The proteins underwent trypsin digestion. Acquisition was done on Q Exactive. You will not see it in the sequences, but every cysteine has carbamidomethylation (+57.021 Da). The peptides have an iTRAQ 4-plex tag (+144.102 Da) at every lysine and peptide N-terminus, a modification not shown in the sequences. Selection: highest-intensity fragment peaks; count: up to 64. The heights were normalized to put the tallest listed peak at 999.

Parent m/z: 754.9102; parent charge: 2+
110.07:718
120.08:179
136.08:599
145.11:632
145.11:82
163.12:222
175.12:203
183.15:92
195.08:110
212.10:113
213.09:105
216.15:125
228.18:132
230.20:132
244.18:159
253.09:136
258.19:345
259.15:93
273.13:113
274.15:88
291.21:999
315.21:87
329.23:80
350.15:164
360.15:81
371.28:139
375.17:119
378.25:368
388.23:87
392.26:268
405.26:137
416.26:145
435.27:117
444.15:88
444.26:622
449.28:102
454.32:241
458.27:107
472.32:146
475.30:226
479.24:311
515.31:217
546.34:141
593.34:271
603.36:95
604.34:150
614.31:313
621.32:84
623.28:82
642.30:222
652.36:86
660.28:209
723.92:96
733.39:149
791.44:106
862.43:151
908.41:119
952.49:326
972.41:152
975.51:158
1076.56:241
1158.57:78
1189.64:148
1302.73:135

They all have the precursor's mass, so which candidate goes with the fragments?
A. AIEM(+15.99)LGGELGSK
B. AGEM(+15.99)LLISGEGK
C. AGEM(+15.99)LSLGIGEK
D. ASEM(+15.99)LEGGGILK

A; AIEM(+15.99)LGGELGSK. The b and y ions that match come to 7 for A, 3 for B, 2 for C and 2 for D.

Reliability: 0.90
Fragment ions: 145.11 intact tag | 216.15 b1 | 291.21 y1 | 329.23 b2 | 378.25 y2 | 435.27 y3 | 458.27 b3 | 791.44 y7